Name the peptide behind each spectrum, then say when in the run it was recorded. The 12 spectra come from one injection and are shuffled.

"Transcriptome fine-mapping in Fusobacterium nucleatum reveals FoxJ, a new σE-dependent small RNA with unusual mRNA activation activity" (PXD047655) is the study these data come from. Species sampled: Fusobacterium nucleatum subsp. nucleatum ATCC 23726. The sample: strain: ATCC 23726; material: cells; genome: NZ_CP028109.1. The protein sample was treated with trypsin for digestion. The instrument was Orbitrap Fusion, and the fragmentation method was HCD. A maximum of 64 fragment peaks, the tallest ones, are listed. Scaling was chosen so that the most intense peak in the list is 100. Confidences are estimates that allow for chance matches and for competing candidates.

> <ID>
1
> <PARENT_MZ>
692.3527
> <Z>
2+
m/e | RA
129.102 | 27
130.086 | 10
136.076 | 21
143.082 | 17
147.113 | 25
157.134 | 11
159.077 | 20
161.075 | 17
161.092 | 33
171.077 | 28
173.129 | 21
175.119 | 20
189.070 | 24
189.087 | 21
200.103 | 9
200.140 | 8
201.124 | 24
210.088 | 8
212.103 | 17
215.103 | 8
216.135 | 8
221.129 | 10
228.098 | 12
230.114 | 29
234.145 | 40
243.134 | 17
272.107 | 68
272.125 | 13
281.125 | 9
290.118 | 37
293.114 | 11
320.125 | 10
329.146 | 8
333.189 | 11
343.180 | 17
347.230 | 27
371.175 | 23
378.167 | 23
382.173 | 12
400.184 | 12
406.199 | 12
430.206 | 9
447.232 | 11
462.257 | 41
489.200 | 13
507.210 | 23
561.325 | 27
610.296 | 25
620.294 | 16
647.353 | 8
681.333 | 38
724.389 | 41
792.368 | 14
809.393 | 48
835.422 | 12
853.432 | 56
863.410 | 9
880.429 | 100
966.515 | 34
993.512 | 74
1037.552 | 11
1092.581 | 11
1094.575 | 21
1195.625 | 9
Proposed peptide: TSTGAIEYVDISK (confident, 99%)
Ions assigned:
* 853.432 = y7
* 462.257 = y4
* 724.389 = y6
* 234.145 = y2
* 966.515 = y8
* 161.092 = a2
* 230.114 = TGA internal
* 171.077 = b2-H2O
* 129.102 = y1-H2O
* 347.230 = y3
* 561.325 = y5
* 147.113 = y1
* 378.167 = YVD internal
* 507.210 = EYVD internal
* 136.076 = Y immonium
* 1094.575 = y10
* 189.087 = b2
* 212.103 = TGA-H2O internal
* 272.125 = b3-H2O
* 406.199 = IEY internal
* 835.422 = y7-H2O
* 400.184 = b5-H2O
* 1037.552 = y9
* 130.086 = y1-NH3
* 1195.625 = y11
* 216.135 = y2-H2O
* 329.146 = b4-H2O
Another precursor seems to contribute: GMTVLAQAYNGTR (2+), giving y1 175.119, b2 189.070, b3 290.118, y3 333.189, y4 447.232, y5 610.296, y6 681.333, y7 809.393, y8 880.429, y9 993.512, y10 1092.581
Elution time: 70.9 minutes

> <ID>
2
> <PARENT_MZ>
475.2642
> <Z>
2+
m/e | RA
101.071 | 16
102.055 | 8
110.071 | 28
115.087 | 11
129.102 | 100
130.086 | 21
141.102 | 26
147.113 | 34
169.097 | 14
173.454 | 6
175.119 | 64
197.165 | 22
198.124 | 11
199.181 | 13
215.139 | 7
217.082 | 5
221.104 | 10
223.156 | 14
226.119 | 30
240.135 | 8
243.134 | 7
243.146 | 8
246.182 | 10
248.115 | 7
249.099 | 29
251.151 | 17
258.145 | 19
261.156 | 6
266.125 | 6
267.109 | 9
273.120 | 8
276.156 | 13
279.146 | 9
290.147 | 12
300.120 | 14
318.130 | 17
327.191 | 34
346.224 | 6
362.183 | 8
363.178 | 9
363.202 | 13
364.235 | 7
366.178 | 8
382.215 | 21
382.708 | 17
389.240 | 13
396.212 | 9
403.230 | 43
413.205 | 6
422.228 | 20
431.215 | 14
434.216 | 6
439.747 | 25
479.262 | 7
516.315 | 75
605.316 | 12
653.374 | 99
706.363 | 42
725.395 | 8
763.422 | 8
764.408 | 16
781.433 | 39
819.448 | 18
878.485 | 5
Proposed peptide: APQHIIDR (confident, 99%)
Ions assigned:
* 653.374 = y5
* 516.315 = y4
* 175.119 = y1
* 403.230 = y3
* 781.433 = y6
* 327.191 = y5 2+
* 226.119 = PQ internal
* 110.071 = H immonium
* 141.102 = a2
* 439.747 = y7 2+
* 382.215 = y6-H2O 2+
* 382.708 = y6-NH3 2+
* 251.151 = HI internal
* 101.071 = Q immonium
* 764.408 = y6-NH3
* 169.097 = b2
* 223.156 = HI-CO internal
* 290.147 = y2
* 198.124 = PQ-CO internal
* 279.146 = b3-H2O
* 363.178 = PQH internal
* 273.120 = y2-NH3
* 763.422 = y6-H2O
* 479.262 = HIID internal
* 364.235 = HII internal
* 266.125 = QH internal
* 434.216 = b4
* 878.485 = y7
Another precursor seems to contribute: KITSELEK (2+), giving y1 147.113, y2 276.156, y3 389.240, y5 605.316, y6 706.363, y7 819.448
Elution time: 33.0 minutes

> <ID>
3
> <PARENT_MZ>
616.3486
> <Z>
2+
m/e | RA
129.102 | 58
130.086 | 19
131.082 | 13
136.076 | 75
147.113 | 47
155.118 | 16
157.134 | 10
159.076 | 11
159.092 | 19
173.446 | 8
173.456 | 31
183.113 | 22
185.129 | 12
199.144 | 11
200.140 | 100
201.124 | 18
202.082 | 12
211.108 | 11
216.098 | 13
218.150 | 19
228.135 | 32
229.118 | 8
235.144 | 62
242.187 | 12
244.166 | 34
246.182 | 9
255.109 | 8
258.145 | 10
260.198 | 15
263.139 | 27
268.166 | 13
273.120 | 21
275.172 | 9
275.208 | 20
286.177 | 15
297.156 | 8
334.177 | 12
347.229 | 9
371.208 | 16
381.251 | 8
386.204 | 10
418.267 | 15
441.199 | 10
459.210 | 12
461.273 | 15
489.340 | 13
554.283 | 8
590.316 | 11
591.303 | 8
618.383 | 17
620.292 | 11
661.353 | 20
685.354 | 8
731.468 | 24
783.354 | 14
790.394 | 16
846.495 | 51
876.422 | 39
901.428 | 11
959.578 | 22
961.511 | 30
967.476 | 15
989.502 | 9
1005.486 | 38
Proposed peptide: ASNLDIETLKK (confident, 99%)
Ions assigned:
* 129.102 = y1-H2O
* 846.495 = y7
* 147.113 = y1
* 731.468 = y6
* 959.578 = y8
* 273.120 = b3
* 275.208 = y2
* 130.086 = y1-NH3
* 618.383 = y5
* 489.340 = y4
* 131.082 = a2
* 459.210 = DIET internal
* 159.076 = b2
* 386.204 = b4
* 255.109 = b3-H2O
Another precursor seems to contribute: NLSQEAENSLK (2+), giving b2 228.135, y2 260.198, y3 347.229, y4 461.273, y5 590.316, y6 661.353, y7 790.394, y9 1005.486
Elution time: 57.2 minutes

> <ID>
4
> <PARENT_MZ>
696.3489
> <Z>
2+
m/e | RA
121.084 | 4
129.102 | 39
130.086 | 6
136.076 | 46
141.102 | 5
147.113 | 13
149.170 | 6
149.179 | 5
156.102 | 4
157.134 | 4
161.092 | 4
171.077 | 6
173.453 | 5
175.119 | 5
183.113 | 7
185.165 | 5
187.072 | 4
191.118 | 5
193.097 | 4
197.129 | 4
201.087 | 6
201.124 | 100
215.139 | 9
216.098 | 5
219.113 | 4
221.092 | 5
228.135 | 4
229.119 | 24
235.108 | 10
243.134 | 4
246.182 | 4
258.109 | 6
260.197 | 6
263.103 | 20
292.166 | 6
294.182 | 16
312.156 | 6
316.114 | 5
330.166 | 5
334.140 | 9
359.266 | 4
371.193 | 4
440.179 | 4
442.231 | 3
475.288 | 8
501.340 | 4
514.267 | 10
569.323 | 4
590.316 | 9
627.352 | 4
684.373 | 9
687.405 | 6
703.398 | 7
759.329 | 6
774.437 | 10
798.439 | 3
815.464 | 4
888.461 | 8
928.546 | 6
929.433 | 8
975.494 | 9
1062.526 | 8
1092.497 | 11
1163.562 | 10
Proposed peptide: DITSSGFGLGYKF (probable, 85%); alternatively DITSSGFGIGYKF (unlikely, 15%)
The I/L forms fit the peaks equally well.
Ions assigned, taking the likeliest candidate:
* 201.124 = a2
* 136.076 = Y immonium
* 229.119 = b2
* 294.182 = y2
* 514.267 = y4
* 975.494 = y9
* 215.139 = IT internal
* 684.373 = y6
* 888.461 = y8
* 1062.526 = y10
* 312.156 = b3-H2O
* 292.166 = YK internal
* 330.166 = b3
* 197.129 = IT-H2O internal
* 627.352 = y5
* 228.135 = GLG internal
Another precursor seems to contribute: YGITREEQDAFALDSQLK (3+), giving y1 147.113, b2 221.092, y2 260.197, y4 475.288, y5 590.316, y6 703.398, y7 774.437, b9 1092.497
Elution time: 103.3 minutes

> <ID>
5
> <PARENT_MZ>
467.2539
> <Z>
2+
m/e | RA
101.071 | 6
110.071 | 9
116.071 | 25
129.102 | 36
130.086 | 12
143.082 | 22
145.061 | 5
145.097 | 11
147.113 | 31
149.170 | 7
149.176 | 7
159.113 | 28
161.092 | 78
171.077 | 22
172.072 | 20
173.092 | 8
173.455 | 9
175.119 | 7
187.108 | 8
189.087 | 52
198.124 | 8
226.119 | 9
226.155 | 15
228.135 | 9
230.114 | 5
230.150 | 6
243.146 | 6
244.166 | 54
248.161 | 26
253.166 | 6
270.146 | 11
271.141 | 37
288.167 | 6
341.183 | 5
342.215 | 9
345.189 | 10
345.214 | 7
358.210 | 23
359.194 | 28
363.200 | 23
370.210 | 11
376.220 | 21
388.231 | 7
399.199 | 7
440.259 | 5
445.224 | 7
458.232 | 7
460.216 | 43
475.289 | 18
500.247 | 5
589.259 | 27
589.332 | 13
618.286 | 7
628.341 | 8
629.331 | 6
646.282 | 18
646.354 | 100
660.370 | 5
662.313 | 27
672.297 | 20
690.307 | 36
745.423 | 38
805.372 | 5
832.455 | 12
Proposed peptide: TSVGNVQTK (confident, 99%)
Ions assigned:
* 646.354 = y6
* 161.092 = a2
* 189.087 = b2
* 745.423 = y7
* 271.141 = VGN internal
* 129.102 = y1-H2O
* 147.113 = y1
* 159.113 = SV-CO internal
* 359.194 = y3-NH3
* 248.161 = y2
* 358.210 = y3-H2O
* 171.077 = b2-H2O
* 376.220 = y3
* 172.072 = GN internal
* 475.289 = y4
* 589.332 = y5
* 832.455 = y8
* 130.086 = y1-NH3
* 270.146 = b3-H2O
* 370.210 = VGNV internal
* 228.135 = VQ internal
* 628.341 = y6-H2O
* 187.108 = SV internal
* 399.199 = GNVQ internal
* 101.071 = Q immonium
* 629.331 = y6-NH3
* 230.150 = y2-H2O
* 230.114 = QT internal
Elution time: 27.4 minutes

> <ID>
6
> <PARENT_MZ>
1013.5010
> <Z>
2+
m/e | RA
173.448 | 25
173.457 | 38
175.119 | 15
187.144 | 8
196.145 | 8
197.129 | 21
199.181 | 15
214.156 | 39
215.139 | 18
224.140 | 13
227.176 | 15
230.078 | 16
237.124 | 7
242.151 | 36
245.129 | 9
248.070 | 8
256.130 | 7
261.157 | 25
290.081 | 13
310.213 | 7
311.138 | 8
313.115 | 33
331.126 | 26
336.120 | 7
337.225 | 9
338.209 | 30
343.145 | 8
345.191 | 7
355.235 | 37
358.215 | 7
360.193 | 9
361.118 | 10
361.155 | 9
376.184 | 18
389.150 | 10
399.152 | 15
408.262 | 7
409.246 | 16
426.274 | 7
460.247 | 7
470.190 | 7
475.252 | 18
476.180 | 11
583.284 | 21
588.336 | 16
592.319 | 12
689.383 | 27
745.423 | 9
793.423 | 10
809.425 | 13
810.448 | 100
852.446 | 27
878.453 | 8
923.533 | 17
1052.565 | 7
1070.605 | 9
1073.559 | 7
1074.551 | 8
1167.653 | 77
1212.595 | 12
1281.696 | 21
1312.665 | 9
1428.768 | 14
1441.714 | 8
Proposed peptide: QLLAC[+57.0215]EVC[+57.0215]SIYTLVDNK (confident, 99%)
Ions assigned:
* 214.156 = a2
* 355.235 = b3
* 242.151 = b2
* 338.209 = b3-NH3
* 852.446 = y7
* 689.383 = y6
* 261.157 = y2
* 475.252 = y4
* 376.184 = y3
* 409.246 = b4-NH3
* 588.336 = y5
* 224.140 = b2-H2O
* 1212.595 = y10
* 476.180 = EVC[+57.0215]S internal
* 389.150 = C[+57.0215]EV internal
* 361.118 = AC[+57.0215]E internal
* 337.225 = b3-H2O
* 361.155 = C[+57.0215]SI internal
* 343.145 = C[+57.0215]SI-H2O internal
* 408.262 = b4-H2O
* 426.274 = b4
* 1052.565 = y9
Elution time: 115.8 minutes

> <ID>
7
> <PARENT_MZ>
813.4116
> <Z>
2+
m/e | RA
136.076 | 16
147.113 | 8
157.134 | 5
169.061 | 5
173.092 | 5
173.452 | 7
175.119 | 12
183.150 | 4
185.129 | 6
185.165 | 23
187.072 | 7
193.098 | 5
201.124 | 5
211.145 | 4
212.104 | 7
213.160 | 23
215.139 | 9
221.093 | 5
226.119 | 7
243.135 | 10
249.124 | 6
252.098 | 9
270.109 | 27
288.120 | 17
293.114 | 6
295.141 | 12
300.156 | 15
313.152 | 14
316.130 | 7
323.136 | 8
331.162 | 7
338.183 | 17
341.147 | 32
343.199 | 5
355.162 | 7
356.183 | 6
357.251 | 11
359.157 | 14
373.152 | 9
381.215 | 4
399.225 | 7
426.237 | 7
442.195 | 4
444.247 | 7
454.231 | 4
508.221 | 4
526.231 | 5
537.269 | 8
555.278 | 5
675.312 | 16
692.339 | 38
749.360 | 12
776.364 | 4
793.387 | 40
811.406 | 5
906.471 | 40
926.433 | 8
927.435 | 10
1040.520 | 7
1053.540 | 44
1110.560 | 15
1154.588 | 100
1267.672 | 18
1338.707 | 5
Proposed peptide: EGTAITFITPQEYR (confident, 99%)
Ions assigned:
* 1154.588 = y9
* 1053.540 = y8
* 793.387 = y6
* 906.471 = y7
* 692.339 = y5
* 341.147 = b4-H2O
* 270.109 = b3-H2O
* 1267.672 = y10
* 338.183 = y2
* 288.120 = b3
* 136.076 = Y immonium
* 675.312 = y5-NH3
* 359.157 = b4
* 175.119 = y1
* 215.139 = IT internal
* 355.162 = PQE internal
* 226.119 = PQ internal
* 187.072 = b2
* 331.162 = a4
* 293.114 = EY internal
* 185.129 = AI internal
* 249.124 = TF internal
* 157.134 = AI-CO internal
* 169.061 = b2-H2O
* 343.199 = GTAI internal
* 173.092 = TA internal
* 555.278 = b6-H2O
* 1338.707 = y11
* 454.231 = b5-H2O
* 776.364 = y6-NH3
Elution time: 89.5 minutes

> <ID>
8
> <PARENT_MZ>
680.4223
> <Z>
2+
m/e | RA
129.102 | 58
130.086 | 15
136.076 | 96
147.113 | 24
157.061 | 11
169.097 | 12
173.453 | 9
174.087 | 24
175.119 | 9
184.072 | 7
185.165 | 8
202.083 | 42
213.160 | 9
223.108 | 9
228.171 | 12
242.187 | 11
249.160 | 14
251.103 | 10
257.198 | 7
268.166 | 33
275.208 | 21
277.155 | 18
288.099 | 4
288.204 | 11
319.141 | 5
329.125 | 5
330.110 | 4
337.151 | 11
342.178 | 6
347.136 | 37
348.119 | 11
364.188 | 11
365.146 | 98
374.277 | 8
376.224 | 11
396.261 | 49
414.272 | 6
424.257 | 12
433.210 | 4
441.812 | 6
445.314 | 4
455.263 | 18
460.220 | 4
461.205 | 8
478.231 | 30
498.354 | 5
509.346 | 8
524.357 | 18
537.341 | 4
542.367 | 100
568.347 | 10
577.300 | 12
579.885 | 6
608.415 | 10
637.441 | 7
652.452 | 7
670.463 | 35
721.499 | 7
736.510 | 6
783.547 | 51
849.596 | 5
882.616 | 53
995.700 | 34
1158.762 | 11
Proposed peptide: NSYLVIKPAVKK (confident, 99%)
Ions assigned:
* 542.367 = y5
* 365.146 = b3
* 136.076 = Y immonium
* 129.102 = y1-H2O
* 882.616 = y8
* 783.547 = y7
* 396.261 = KPAV internal
* 202.083 = b2
* 347.136 = b3-H2O
* 670.463 = y6
* 995.700 = y9
* 268.166 = PAV internal
* 478.231 = b4
* 174.087 = a2
* 147.113 = y1
* 275.208 = y2
* 277.155 = YL internal
* 130.086 = y1-NH3
* 249.160 = YL-CO internal
* 228.171 = VK internal
* 169.097 = PA internal
* 577.300 = b5
* 376.224 = YLV internal
* 1158.762 = y10
* 348.119 = b3-NH3
* 242.187 = IK internal
* 337.151 = a3
* 364.188 = SYL internal
* 251.103 = SY internal
* 223.108 = SY-CO internal
* 213.160 = LV internal
* 185.165 = LV-CO internal
* 374.277 = y3
* 461.205 = b4-NH3
* 184.072 = b2-H2O
* 257.198 = y2-H2O
* 579.885 = y10 2+
* 441.812 = y8 2+
* 498.354 = y9 2+
* 460.220 = b4-H2O
* 445.314 = y4
Elution time: 52.6 minutes

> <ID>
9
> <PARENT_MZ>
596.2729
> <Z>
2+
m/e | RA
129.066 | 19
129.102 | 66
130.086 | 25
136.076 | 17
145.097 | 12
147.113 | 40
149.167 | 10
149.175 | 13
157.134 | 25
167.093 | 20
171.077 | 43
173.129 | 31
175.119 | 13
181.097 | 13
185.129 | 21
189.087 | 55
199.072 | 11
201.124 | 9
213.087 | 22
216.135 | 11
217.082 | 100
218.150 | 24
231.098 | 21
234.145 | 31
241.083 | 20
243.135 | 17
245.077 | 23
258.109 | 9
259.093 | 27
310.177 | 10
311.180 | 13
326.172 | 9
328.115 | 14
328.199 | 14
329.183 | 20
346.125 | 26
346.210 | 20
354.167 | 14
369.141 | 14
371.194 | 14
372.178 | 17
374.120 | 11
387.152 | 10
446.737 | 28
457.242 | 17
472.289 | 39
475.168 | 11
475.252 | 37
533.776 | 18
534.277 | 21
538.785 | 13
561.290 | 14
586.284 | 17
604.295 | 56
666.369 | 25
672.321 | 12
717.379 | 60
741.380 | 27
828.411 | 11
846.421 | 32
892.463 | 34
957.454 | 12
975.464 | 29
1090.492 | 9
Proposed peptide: TDEELEEQAK (confident, 99%)
Ions assigned:
* 217.082 = b2
* 129.102 = y1-H2O
* 717.379 = y6
* 604.295 = y5
* 189.087 = a2
* 147.113 = y1
* 475.252 = y4
* 846.421 = y7
* 975.464 = y8
* 259.093 = EE internal
* 346.125 = b3
* 130.086 = y1-NH3
* 218.150 = y2
* 245.077 = DE internal
* 231.098 = EE-CO internal
* 346.210 = y3
* 241.083 = EE-H2O internal
* 329.183 = y3-NH3
* 586.284 = y5-H2O
* 457.242 = y4-H2O
* 372.178 = EEL internal
* 243.135 = EL internal
* 369.141 = EEQ-H2O internal
* 328.199 = y3-H2O
* 354.167 = EEL-H2O internal
* 328.115 = b3-H2O
* 957.454 = y8-H2O
* 374.120 = DEE internal
* 199.072 = b2-H2O
* 828.411 = y7-H2O
* 475.168 = b4
* 387.152 = EEQ internal
* 258.109 = EQ internal
* 201.124 = y2-NH3
* 1090.492 = y9
Elution time: 36.6 minutes

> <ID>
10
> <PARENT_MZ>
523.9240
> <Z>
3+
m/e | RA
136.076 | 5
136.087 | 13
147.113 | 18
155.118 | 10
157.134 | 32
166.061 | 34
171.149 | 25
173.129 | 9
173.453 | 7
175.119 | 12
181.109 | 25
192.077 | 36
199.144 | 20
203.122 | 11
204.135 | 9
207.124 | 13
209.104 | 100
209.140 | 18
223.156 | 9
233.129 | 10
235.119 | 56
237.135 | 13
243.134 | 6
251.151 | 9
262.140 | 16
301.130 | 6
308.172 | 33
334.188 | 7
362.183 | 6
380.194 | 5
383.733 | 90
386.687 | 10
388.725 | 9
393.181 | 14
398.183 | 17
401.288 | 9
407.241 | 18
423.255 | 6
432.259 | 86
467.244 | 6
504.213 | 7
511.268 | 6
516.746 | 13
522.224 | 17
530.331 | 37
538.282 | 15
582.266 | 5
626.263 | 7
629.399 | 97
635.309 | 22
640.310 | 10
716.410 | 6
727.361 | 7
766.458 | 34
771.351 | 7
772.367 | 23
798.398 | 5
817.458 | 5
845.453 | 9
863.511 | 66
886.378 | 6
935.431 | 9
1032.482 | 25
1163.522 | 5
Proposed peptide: AHVVMPYHIEMDK (confident, 99%)
Ions assigned:
* 209.104 = b2
* 308.172 = b3
* 1032.482 = y8
* 181.109 = a2
* 772.367 = y6
* 635.309 = y5
* 147.113 = y1
* 407.241 = b4
* 522.224 = y4
* 398.183 = PYH internal
* 262.140 = y2
* 538.282 = b5
* 393.181 = y3
* 516.746 = y8 2+
* 640.310 = PYHIE internal
* 386.687 = y6 2+
* 935.431 = y7
* 504.213 = y4-H2O
* 771.351 = PYHIEM internal
* 467.244 = HVVM internal
* 511.268 = PYHI internal
* 362.183 = HIE-H2O internal
* 582.266 = y9 2+
* 798.398 = b7
* 136.076 = Y immonium
* 1163.522 = y9
* 380.194 = HIE internal
Another precursor seems to contribute: AIPHVEIIR (2+), giving y1 175.119, y3 401.288, y4 530.331, y5 629.399, y6 766.458, y7 863.511
Elution time: 67.8 minutes

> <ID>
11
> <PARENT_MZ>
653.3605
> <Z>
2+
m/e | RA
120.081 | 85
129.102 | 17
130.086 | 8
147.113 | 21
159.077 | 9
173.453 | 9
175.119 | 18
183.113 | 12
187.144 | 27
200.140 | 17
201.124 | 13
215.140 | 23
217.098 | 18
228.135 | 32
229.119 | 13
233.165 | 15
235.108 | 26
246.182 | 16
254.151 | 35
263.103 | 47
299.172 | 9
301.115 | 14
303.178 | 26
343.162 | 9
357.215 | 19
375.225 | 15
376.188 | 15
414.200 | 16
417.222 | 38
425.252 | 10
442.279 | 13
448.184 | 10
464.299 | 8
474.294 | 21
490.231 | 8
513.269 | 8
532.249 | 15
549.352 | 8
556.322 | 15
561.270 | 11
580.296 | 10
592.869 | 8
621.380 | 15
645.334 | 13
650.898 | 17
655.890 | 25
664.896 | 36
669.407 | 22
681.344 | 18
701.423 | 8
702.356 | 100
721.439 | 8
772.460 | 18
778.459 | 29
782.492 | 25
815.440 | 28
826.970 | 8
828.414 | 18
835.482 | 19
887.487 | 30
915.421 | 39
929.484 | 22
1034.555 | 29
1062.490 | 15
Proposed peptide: GTIFDANIVEVK (probable, 90%)
Ions assigned:
* 120.081 = F immonium
* 254.151 = b3-H2O
* 887.487 = y8
* 1034.555 = y9
* 147.113 = y1
* 474.294 = y4
* 357.215 = y3-H2O
* 772.460 = y7
* 129.102 = y1-H2O
* 246.182 = y2
* 414.200 = DANI internal
* 376.188 = IFD internal
* 375.225 = y3
* 301.115 = DAN internal
* 448.184 = FDAN internal
* 299.172 = ANI internal
* 159.077 = b2
* 130.086 = y1-NH3
* 701.423 = y6
Elution time: 90.8 minutes

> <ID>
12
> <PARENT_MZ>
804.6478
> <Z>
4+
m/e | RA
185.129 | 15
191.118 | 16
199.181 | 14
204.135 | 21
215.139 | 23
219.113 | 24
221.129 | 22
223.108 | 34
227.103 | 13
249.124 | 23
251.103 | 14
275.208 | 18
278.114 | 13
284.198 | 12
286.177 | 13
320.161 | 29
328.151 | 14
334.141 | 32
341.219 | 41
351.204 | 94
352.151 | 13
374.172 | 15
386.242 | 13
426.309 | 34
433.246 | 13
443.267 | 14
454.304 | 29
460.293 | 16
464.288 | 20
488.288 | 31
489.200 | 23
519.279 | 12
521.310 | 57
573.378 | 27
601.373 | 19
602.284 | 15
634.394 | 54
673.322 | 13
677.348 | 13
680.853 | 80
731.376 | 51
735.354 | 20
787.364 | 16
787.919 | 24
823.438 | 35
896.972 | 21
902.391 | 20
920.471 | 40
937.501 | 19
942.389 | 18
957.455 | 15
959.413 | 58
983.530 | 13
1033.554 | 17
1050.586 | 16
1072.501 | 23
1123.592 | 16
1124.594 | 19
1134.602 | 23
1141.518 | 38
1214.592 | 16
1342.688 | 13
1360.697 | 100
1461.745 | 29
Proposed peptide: LPFEDANDGISYTFAITPETLGKTDDEKK (confident, 98%)
Ions assigned:
* 1360.697 = y12
* 680.853 = y12 2+
* 959.413 = b9
* 731.376 = y13 2+
* 920.471 = y8
* 1141.518 = b11-H2O
* 823.438 = y15 2+
* 223.108 = SY-CO internal
* 334.141 = SYT-H2O internal
* 320.161 = TFA internal
* 1461.745 = y13
* 787.919 = y14 2+
* 219.113 = FA internal
* 489.200 = PFED internal
* 249.124 = TF internal
* 215.139 = IT internal
* 1134.602 = y10
* 1072.501 = b10
* 221.129 = TF-CO internal
* 896.972 = y16 2+
* 735.354 = y6
* 902.391 = b8
* 275.208 = y2
* 942.389 = b9-NH3
* 1033.554 = y9
* 787.364 = b7
* 191.118 = FA-CO internal
* 185.129 = AI internal
* 374.172 = PFE internal
* 602.284 = b5
* 251.103 = SY internal
* 328.151 = TPE internal
* 433.246 = TFAI internal
* 673.322 = b6
* 352.151 = SYT internal
* 386.242 = y3-H2O
* 286.177 = AIT internal
* 1342.688 = y12-H2O
* 227.103 = PE internal
* 519.279 = y4
Elution time: 103.6 minutes